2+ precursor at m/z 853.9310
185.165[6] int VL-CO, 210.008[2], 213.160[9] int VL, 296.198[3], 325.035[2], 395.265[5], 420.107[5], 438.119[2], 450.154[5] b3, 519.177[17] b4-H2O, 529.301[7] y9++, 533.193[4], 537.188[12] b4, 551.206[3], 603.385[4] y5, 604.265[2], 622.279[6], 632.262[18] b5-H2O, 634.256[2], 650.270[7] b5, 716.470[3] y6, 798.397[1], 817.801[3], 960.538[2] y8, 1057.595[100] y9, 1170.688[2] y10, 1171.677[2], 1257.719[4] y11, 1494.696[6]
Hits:
* (carb)-M(ox)VC(cam)SIPEDIPFVLK [90%]
Molecular formula: C76H123N17O23S2
Monoisotopic mass: 1705.8419 Da
Explained intensity: 80%
Source protein: Protocadherin beta-12 (PCDHB12, Q9Y5F1)
Taxon: Homo sapiens
Order not shown by the fragments: M1-C3, E7-D8, P10-K14

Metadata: Sample species: Homo sapiens. Digestion protease: trypsin. Acquired with HCD fragmentation.